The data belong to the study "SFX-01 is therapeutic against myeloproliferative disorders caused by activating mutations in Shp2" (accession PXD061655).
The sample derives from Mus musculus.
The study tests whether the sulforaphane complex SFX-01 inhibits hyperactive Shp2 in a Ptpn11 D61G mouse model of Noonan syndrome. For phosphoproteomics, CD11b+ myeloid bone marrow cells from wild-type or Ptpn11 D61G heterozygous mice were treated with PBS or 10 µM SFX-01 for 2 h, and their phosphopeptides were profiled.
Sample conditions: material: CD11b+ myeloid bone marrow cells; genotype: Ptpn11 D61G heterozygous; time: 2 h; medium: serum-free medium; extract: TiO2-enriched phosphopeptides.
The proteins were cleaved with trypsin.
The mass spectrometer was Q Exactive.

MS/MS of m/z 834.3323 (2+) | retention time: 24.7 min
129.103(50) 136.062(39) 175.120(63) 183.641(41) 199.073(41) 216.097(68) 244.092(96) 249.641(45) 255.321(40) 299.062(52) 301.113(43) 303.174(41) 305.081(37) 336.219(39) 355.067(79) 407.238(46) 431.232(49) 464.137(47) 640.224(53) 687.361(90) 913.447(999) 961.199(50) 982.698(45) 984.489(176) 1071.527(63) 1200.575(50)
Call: NEGS(ph)ESAPEGQAQQR (95%)
Modifications: phosphorylation on S4; Precursor error: -5.0 ppm; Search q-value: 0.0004; Source protein: Y-box-binding protein 1 (Ybx1, P62960)
Fragment annotation: 175.120 y1 | 303.174 y2 | 431.232 y3 | 687.361 y6 | 913.447 y8 | 984.489 y9 | 1071.527 y10 | 1200.575 y11 | 244.092 b2 | 301.113 b3 | 216.097 a2